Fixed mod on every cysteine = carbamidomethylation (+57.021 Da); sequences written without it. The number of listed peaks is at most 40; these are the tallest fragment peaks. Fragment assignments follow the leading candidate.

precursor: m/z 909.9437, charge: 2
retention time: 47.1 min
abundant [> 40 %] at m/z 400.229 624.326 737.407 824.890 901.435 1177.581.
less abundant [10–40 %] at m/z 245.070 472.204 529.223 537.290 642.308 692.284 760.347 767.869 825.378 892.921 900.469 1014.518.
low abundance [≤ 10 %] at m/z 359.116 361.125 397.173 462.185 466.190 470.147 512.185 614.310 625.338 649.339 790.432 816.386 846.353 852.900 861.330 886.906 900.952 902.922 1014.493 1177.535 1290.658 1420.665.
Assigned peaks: 400.23 is y3 | 537.29 is y4 | 624.33 is y5 | 737.41 is y6 | 900.47 is y7 | 1014.52 is y8 | 1177.58 is y9 | 1290.66 is y10 | 767.87 is y12^2+ | 824.89 is y13^2+ | 529.22 is b5 | 642.31 is b6 | 816.39 is y13-17^2+ | 397.17 is b4-17 | 1177.54 is b10-18 | 900.95 is p-18^2+ | 901.44 is p-17^2+ | 472.20 is internal INED
Proposed peptide: GINEDIYNYLSHPQR (confidence 99%)
Modified residues: none
Chemical formula: C80H119N23O26
Bond coverage: 10 of 14
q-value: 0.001
Protein's organism: Candidatus Lokiarchaeum
Peptide ends: one end was not made by the enzyme
Order not shown by the fragments: G1-I2, E4-D5, P13-R15

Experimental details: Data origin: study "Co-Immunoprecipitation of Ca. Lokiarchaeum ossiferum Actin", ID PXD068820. Sample source (organism): Candidatus Lokiarchaeum ossiferum. The protease here was trypsin. The instrument was timsTOF HT.